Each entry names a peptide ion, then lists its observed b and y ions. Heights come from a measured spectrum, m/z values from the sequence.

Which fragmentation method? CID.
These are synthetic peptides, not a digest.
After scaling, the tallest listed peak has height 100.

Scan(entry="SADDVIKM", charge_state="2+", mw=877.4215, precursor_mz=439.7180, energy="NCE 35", peaks={
    150.058: (29, "y1"),
    159.076: (25, "b2"),
    274.103: (10, "b3"),
    278.153: (61, "y2"),
    303.170: (1, "y5++"),
    360.683: (3, "y6++"),
    365.193: (8, "b7++"),
    389.130: (10, "b4"),
    391.237: (35, "y3"),
    396.202: (2, "y7++"),
    488.199: (31, "b5"),
    490.306: (12, "y4"),
    601.283: (71, "b6"),
    605.333: (17, "y5"),
    720.360: (100, "y6"),
    729.378: (46, "b7"),
    791.397: (3, "y7")
})

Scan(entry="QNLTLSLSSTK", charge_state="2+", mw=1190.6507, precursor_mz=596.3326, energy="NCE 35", peaks={
    243.109: (7, "b2"),
    248.160: (2, "y2"),
    268.158: (1, "y5++"),
    335.193: (10, "y3"),
    356.193: (9, "b3"),
    368.216: (1, "y7++"),
    418.740: (1, "y8++"),
    422.225: (46, "y4"),
    457.241: (4, "b4"),
    475.282: (7, "y9++"),
    532.303: (2, "y10++"),
    535.309: (62, "y5"),
    570.325: (7, "b5"),
    622.341: (100, "y6"),
    657.357: (1, "b6"),
    735.425: (51, "y7"),
    770.441: (3, "b7"),
    836.472: (49, "y8"),
    857.473: (2, "b8"),
    944.505: (1, "b9"),
    949.556: (20, "y9"),
    1045.552: (2, "b10"),
    1063.599: (2, "y10")
})

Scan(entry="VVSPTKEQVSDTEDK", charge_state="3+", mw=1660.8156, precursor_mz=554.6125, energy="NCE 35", peaks={
    199.144: (6, "b2"),
    262.140: (1, "y2"),
    286.176: (2, "b3"),
    347.648: (1, "y6++"),
    383.229: (1, "b4"),
    391.182: (1, "y3"),
    397.182: (1, "y7++"),
    435.240: (1, "b8++"),
    461.212: (1, "y8++"),
    484.774: (1, "b9++"),
    492.230: (1, "y4"),
    528.290: (1, "b10++"),
    585.804: (1, "b11++"),
    589.780: (1, "y10++"),
    607.257: (1, "y5"),
    612.372: (1, "b6"),
    636.328: (1, "b12++"),
    640.304: (1, "y11++"),
    688.831: (15, "y12++"),
    694.289: (4, "y6"),
    700.849: (1, "b13++"),
    732.347: (100, "y13++"),
    741.414: (1, "b7"),
    758.362: (1, "b14++"),
    781.881: (2, "y14++"),
    793.357: (1, "y7"),
    869.473: (1, "b8"),
    921.416: (1, "y8"),
    968.541: (1, "b9"),
    1050.459: (1, "y9")
})

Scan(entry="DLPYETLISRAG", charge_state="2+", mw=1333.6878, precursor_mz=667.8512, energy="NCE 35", peaks={
    229.118: (8, "b2"),
    303.178: (13, "y3"),
    326.171: (8, "b3"),
    359.216: (3, "y7++"),
    390.210: (24, "y4"),
    489.234: (2, "b4"),
    503.294: (17, "y5"),
    505.269: (3, "y9++"),
    594.817: (100, "b10++"),
    610.338: (9, "y11++"),
    616.378: (17, "y6"),
    618.277: (9, "b5"),
    630.335: (83, "b11++"),
    717.425: (11, "y7"),
    719.325: (5, "b6"),
    832.409: (10, "b7"),
    846.468: (5, "y8"),
    945.493: (23, "b8"),
    1009.531: (2, "y9"),
    1032.525: (15, "b9"),
    1106.584: (9, "y10"),
    1188.626: (22, "b10"),
    1259.663: (1, "b11")
})

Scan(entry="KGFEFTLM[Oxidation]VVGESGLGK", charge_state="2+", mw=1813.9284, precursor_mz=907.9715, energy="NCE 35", peaks={
    317.218: (4, "y3"),
    333.192: (3, "b3"),
    374.240: (11, "y4"),
    423.240: (2, "y9++"),
    461.272: (46, "y5"),
    462.235: (17, "b4"),
    485.739: (6, "b8++"),
    535.273: (4, "b9++"),
    553.300: (4, "y11++"),
    584.807: (6, "b10++"),
    590.314: (12, "y6"),
    609.303: (20, "b5"),
    613.318: (8, "b11++"),
    647.336: (100, "y7"),
    677.358: (10, "y13++"),
    677.839: (10, "b12++"),
    710.351: (16, "b6"),
    721.355: (6, "b13++"),
    746.404: (54, "y8"),
    806.408: (12, "b15++"),
    815.413: (10, "y15++"),
    823.435: (54, "b7"),
    834.919: (20, "b16++"),
    843.924: (42, "y16++"),
    845.473: (60, "y9"),
    970.470: (22, "b8"),
    992.508: (37, "y10"),
    1069.539: (28, "b9"),
    1105.592: (51, "y11"),
    1168.607: (68, "b10"),
    1206.640: (40, "y12"),
    1225.629: (13, "b11"),
    1353.708: (37, "y13"),
    1354.671: (55, "b12"),
    1441.703: (12, "b13"),
    1482.751: (9, "y14"),
    1498.725: (11, "b14"),
    1611.809: (25, "b15"),
    1629.819: (3, "y15"),
    1668.830: (13, "b16"),
    1686.841: (19, "y16")
})

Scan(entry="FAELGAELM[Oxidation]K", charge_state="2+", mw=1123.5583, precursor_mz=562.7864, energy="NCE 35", peaks={
    219.113: (19, "b2"),
    294.148: (3, "y2"),
    304.160: (1, "y5++"),
    332.670: (1, "y6++"),
    348.155: (31, "b3"),
    389.212: (1, "y7++"),
    407.232: (7, "y3"),
    453.734: (6, "y8++"),
    461.239: (32, "b4"),
    489.252: (3, "y9++"),
    518.261: (10, "b5"),
    536.275: (18, "y4"),
    589.298: (7, "b6"),
    607.312: (18, "y5"),
    664.333: (100, "y6"),
    718.341: (6, "b7"),
    777.417: (43, "y7"),
    831.425: (4, "b8"),
    906.460: (34, "y8"),
    977.497: (4, "y9"),
    978.460: (11, "b9")
})

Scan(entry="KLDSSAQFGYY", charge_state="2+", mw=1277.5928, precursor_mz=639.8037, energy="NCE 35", peaks={
    182.081: (4, "y1"),
    242.186: (1, "b2"),
    345.145: (12, "y2"),
    357.213: (3, "b3"),
    402.166: (9, "y3"),
    439.224: (1, "b8++"),
    444.245: (4, "b4"),
    467.735: (5, "b9++"),
    531.277: (15, "b5"),
    549.234: (100, "y4"),
    549.267: (100, "b10++"),
    602.314: (13, "b6"),
    677.293: (7, "y5"),
    730.373: (30, "b7"),
    748.330: (4, "y6"),
    835.362: (3, "y7"),
    877.441: (29, "b8"),
    922.394: (4, "y8"),
    934.463: (22, "b9"),
    1037.421: (2, "y9"),
    1097.526: (51, "b10")
})

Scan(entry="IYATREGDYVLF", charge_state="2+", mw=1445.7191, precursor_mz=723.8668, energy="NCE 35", peaks={
    277.155: (3, "b2"),
    279.170: (24, "y2"),
    348.192: (1, "b3"),
    378.239: (3, "y3"),
    396.206: (1, "b7++"),
    449.239: (1, "b4"),
    453.719: (1, "b8++"),
    499.751: (1, "y8++"),
    535.251: (11, "b9++"),
    541.302: (4, "y4"),
    550.275: (2, "y9++"),
    584.785: (100, "b10++"),
    605.341: (9, "b5"),
    641.327: (74, "b11++"),
    656.329: (1, "y5"),
    667.325: (2, "y11++"),
    713.350: (1, "y6"),
    734.383: (3, "b6"),
    791.405: (3, "b7"),
    842.393: (4, "y7"),
    906.432: (9, "b8"),
    998.494: (2, "y8"),
    1069.495: (16, "b9"),
    1099.542: (3, "y9"),
    1168.563: (92, "b10"),
    1170.579: (11, "y10"),
    1281.647: (6, "b11"),
    1333.642: (1, "y11")
})

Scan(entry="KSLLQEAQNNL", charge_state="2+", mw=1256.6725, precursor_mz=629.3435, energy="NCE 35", peaks={
    216.134: (1, "b2"),
    246.145: (4, "y2"),
    329.218: (3, "b3"),
    360.188: (8, "y3"),
    442.302: (18, "b4"),
    488.246: (9, "y4"),
    506.775: (3, "b9++"),
    559.283: (10, "y5"),
    563.796: (100, "b10++"),
    570.361: (20, "b5"),
    688.326: (13, "y6"),
    699.404: (17, "b6"),
    770.441: (19, "b7"),
    816.385: (13, "y7"),
    898.499: (28, "b8"),
    929.469: (5, "y8"),
    1012.542: (13, "b9"),
    1042.553: (2, "y9"),
    1126.585: (1, "b10"),
    1129.585: (1, "y10")
})

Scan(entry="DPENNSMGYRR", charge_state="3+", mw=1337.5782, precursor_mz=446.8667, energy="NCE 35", peaks={
    166.114: (1, "y2++"),
    175.119: (9, "y1"),
    213.087: (19, "b2"),
    276.156: (7, "y4++"),
    331.220: (1, "y2"),
    341.676: (28, "y5++"),
    342.130: (28, "b3"),
    385.192: (21, "y6++"),
    442.214: (14, "y7++"),
    456.173: (2, "b4"),
    494.283: (1, "y3"),
    499.235: (80, "y8++"),
    551.305: (1, "y4"),
    563.757: (100, "y9++"),
    570.215: (1, "b5"),
    612.283: (7, "y10++"),
    657.247: (1, "b6"),
    682.345: (1, "y5"),
    769.377: (1, "y6"),
    788.288: (1, "b7")
})

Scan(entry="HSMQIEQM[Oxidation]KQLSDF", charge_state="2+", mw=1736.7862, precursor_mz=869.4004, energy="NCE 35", peaks={
    281.113: (1, "y2"),
    356.139: (3, "b3"),
    368.145: (1, "y3"),
    442.713: (1, "y7++"),
    481.229: (4, "y4"),
    484.197: (9, "b4"),
    501.213: (1, "b8++"),
    565.260: (1, "b9++"),
    571.263: (2, "y9++"),
    597.281: (24, "b5"),
    609.288: (7, "y5"),
    629.289: (12, "b10++"),
    685.831: (22, "b11++"),
    726.324: (29, "b6"),
    729.347: (14, "b12++"),
    737.383: (14, "y6"),
    757.355: (2, "y12++"),
    786.861: (100, "b13++"),
    800.871: (4, "y13++"),
    854.383: (16, "b7"),
    884.418: (3, "y7"),
    1001.418: (18, "b8"),
    1012.477: (6, "y8"),
    1129.513: (17, "b9"),
    1141.519: (12, "y9"),
    1254.604: (6, "y10"),
    1257.571: (4, "b10"),
    1370.656: (2, "b11"),
    1382.662: (4, "y11"),
    1457.688: (1, "b12"),
    1513.703: (7, "y12"),
    1572.714: (1, "b13"),
    1600.734: (4, "y13")
})

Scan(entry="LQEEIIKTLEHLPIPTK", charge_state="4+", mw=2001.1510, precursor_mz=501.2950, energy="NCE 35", peaks={
    147.113: (4, "y1"),
    173.110: (1, "y3++"),
    242.150: (14, "b2"),
    248.160: (1, "y2"),
    269.169: (1, "y7+++"),
    278.179: (10, "y5++"),
    312.183: (1, "y8+++"),
    334.721: (7, "y6++"),
    345.213: (17, "y3"),
    371.193: (7, "b3"),
    383.561: (2, "y10+++"),
    403.250: (4, "y7++"),
    426.259: (3, "y11+++"),
    427.753: (3, "b7++"),
    445.582: (47, "b11+++"),
    458.297: (6, "y4"),
    463.954: (9, "y12+++"),
    478.277: (4, "b8++"),
    483.277: (100, "b12+++"),
    515.628: (1, "b13+++"),
    524.313: (2, "y9++"),
    544.663: (7, "y14+++"),
    553.322: (4, "b14+++"),
    555.350: (72, "y5"),
    574.837: (8, "y10++"),
    585.673: (6, "b15+++"),
    599.340: (5, "b10++"),
    613.319: (8, "b5"),
    619.356: (3, "b16+++"),
    638.885: (10, "y11++"),
    667.869: (53, "b11++"),
    668.434: (53, "y6"),
    695.427: (7, "y12++"),
    724.411: (15, "b12++"),
    726.403: (5, "b6"),
    751.969: (2, "y13++"),
    805.493: (1, "y7"),
    816.490: (1, "y14++"),
    829.480: (4, "b14++"),
    854.498: (1, "b7"),
    878.006: (1, "b15++"),
    881.011: (1, "y15++"),
    928.530: (1, "b16++"),
    934.536: (1, "y8"),
    955.546: (1, "b8"),
    1047.620: (1, "y9"),
    1068.630: (1, "b9"),
    1197.672: (1, "b10")
})